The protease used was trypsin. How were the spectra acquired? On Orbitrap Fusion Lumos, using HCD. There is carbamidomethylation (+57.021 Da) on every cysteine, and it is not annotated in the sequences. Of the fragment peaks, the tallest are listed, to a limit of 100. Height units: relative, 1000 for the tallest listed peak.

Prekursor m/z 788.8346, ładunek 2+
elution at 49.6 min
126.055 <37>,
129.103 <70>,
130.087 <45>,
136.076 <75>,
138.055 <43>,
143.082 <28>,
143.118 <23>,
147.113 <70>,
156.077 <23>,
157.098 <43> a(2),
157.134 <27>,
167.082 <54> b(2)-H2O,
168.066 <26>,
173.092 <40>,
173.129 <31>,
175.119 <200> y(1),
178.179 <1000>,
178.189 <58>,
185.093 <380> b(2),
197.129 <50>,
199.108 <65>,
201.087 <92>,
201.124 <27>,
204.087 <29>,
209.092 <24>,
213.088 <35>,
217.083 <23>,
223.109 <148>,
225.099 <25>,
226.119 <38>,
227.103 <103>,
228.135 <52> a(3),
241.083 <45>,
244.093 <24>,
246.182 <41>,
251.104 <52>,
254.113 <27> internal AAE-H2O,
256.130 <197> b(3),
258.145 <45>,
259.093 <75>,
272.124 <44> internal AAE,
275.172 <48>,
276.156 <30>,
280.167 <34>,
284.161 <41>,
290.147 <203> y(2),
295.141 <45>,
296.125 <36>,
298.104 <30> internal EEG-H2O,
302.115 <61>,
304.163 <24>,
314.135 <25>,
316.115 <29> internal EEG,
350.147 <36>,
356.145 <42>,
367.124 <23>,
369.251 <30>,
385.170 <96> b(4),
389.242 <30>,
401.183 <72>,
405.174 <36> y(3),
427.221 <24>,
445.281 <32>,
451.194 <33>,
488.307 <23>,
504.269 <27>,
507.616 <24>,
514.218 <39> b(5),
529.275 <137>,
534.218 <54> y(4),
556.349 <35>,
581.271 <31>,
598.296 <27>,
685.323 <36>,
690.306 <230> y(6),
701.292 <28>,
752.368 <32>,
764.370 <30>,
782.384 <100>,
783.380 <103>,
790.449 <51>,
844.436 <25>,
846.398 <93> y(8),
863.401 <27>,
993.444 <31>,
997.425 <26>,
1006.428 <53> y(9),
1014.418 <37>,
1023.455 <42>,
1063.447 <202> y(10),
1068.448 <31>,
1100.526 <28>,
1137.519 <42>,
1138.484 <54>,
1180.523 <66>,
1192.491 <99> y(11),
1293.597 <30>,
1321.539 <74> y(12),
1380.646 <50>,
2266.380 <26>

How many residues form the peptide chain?
15 residues long.

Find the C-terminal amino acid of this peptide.
That is arginine (R).

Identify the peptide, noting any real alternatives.
[Acetyl]-AAAEEGCGVGVEDDR
Match probability: 99%
Likely interfering peptide: VPSISTETEEEEVK, charge 2, m/z 788.89; its peaks: y(1) (147.11); b(2) (197.13); y(2) (246.18); b(3) (284.16); y(4) (504.27); y(7) (863.40); y(10) (1180.52); y(12) (1380.65)